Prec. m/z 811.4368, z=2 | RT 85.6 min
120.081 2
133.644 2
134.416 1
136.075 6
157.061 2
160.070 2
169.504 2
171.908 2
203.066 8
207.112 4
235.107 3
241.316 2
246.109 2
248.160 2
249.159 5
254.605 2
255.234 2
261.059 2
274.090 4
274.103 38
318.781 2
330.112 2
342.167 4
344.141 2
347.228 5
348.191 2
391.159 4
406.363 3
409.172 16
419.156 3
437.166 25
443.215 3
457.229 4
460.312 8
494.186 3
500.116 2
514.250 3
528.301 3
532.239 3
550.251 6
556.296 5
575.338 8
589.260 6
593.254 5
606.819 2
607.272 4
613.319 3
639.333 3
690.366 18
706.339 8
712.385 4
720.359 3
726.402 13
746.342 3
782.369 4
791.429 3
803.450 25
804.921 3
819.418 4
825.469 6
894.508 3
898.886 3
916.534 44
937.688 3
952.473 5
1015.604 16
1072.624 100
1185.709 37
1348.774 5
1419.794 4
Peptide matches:
1. SDAYIGVLIDDLVTK (99%)
PTMs: none
Chemical formula: C73H120N16O25
Theoretical neutral mass: 1620.8611 Da
Precursor mass error: -1.2 ppm
Intensity explained: 77%
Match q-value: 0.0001
Species: Staphylococcus aureus
Measured neutral mass: 1620.859 Da
Order not fixed by the main ion series: S1-D2, T14-K15
Labelled peaks:
136.075  immonium Y
203.066  b2
207.112  AY-CO internal
235.107  AY internal
246.109  a3
248.160  y2
274.103  b3
347.228  y3
348.191  AYI internal
409.172  a4
419.156  b4-H2O
437.166  b4
443.215  DDLV internal
457.229  LIDD internal
460.312  y4
528.301  y10-NH3++
532.239  b5-H2O
550.251  b5
575.338  y5
589.260  b6-H2O
607.272  b6
690.366  y6
706.339  b7
791.429  a8
803.450  y7
819.418  b8
916.534  y8
1015.604  y9
1072.624  y10
1185.709  y11
1348.774  y12

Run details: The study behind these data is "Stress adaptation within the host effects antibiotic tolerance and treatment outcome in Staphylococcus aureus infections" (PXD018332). The analysed material came from Staphylococcus aureus. Sample details: extract: insoluble protein fraction, trypsin digest. The proteins were cleaved with trypsin. Instrument for these spectra: Q Exactive.